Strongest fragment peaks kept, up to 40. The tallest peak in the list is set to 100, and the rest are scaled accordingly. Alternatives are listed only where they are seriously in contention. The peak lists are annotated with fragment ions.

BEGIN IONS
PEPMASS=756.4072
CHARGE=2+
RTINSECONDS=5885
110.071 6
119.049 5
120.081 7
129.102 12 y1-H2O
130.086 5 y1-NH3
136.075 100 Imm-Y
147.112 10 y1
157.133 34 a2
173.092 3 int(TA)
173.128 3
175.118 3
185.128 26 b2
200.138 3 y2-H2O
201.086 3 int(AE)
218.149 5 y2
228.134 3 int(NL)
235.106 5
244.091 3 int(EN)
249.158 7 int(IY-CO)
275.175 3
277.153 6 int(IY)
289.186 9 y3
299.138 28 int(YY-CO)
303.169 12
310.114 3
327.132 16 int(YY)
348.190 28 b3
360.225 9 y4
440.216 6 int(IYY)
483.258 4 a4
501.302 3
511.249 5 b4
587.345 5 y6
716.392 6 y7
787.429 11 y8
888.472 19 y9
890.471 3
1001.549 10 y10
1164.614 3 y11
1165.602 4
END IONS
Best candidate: AIYYLTAENLAAAK - 99%
Modified residues: none | Mass error: -2.2 ppm | Bonds covered: 11 of 13 | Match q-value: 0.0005 | Neutral mass: 1510.800 Da | Residues whose order the peaks leave open: A1-I2, N9-L10

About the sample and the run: Digestion was done with trypsin. Measured on Q Exactive (HCD).